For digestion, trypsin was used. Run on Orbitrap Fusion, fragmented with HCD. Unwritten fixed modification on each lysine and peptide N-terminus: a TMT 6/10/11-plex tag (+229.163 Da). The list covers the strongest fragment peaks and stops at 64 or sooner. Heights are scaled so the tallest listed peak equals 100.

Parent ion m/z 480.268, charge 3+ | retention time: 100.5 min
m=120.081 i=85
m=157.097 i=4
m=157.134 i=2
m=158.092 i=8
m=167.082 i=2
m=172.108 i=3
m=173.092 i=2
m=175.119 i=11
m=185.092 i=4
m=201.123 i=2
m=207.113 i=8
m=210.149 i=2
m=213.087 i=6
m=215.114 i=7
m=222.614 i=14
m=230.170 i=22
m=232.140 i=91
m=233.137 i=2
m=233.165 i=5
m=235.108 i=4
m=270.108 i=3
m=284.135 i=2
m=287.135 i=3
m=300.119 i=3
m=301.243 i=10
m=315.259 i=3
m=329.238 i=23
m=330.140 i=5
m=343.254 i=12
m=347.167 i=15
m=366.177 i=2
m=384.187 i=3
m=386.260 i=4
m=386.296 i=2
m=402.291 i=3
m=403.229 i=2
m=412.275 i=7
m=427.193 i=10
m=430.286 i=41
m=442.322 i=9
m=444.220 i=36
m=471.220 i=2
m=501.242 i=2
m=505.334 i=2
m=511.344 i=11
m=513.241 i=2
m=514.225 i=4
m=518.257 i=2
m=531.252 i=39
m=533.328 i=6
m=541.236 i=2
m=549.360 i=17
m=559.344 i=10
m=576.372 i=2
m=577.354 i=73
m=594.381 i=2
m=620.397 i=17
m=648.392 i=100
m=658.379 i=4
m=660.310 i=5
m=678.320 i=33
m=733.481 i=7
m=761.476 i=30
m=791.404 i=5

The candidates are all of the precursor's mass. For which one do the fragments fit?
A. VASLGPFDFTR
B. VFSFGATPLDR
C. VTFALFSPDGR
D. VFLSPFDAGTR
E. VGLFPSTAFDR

Answer: C

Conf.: very high
Matched peaks: 648.392 b4 | 232.140 y2 | 120.081 imm. F | 577.354 b3 | 430.286 b2 | 531.252 y5 | 444.220 y4 | 678.320 y6 | 761.476 b5 | 329.238 b1 | 230.170 tag ion | 549.360 a3 | 620.397 a4 | 347.167 y3 | 222.614 y4(2+) | 175.119 y1 | 427.193 y4-NH3 | 301.243 a1 | 559.344 b3-H2O | 207.113 FS-CO internal | 158.092 y1-NH3 | 412.275 b2-H2O | 733.481 a5 | 215.114 y2-NH3 | 213.087 PD internal | 330.140 y3-NH3 | 791.404 y7 | 660.310 y6-H2O | 185.092 SP internal | 157.097 SP-CO internal | 235.108 FS internal | 514.225 y5-NH3 | 402.291 a2 | 270.108 PDG internal | 300.119 SPD internal | 167.082 SP-H2O internal | 513.241 y5-H2O